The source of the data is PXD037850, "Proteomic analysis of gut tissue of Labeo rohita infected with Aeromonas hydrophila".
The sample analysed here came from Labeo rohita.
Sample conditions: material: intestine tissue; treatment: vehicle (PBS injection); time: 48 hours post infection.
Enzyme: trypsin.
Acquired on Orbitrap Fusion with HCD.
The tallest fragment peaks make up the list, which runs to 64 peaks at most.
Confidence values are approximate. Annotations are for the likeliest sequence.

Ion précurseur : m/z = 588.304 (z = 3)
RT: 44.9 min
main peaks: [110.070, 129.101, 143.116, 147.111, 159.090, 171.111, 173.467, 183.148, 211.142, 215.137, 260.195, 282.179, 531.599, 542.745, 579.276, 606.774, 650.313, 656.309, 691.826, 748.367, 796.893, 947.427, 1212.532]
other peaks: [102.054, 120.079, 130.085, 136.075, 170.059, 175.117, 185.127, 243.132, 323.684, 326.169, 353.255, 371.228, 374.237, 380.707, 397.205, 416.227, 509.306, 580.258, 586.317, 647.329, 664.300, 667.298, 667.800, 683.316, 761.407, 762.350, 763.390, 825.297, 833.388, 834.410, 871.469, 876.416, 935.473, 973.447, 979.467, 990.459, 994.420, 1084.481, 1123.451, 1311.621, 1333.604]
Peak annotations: {"y1 +K": 147.111, "y2 +L": 260.195, "y6": 762.350, "y7 +A": 833.388, "y8 +N": 947.427, "y9 +H": 1084.481, "y9²⁺": 542.745, "y11 +GA": 1212.532, "y11²⁺": 606.774, "y12 +V": 1311.621, "y12²⁺": 656.309, "y13²⁺ +A": 691.826, "y14²⁺ +L": 748.367, "y15²⁺ +P": 796.893, "y15³⁺": 531.599, "b2 +VA": 171.111, "y1-H2O": 129.101, "y1-NH3": 130.085, "y3-H2O": 371.228, "y13-NH3²⁺": 683.316, "a2": 143.116, "PL-CO internal": 183.148, "LA internal": 185.127, "PL internal": 211.142, "EL-CO internal": 215.137, "EL internal": 243.132, "APL internal": 282.179, "PLAVGA internal": 509.306, "imm(E)": 102.054, "imm(H)": 110.070}
Ranked matches:
#1 VAPLAVGAHNADEEELK, probability 99%
Modifications: none
Calculated monoisotopic mass: 1761.8897 Da
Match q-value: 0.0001
Order taken from the database: V1-A2, G7-A8, D12-E15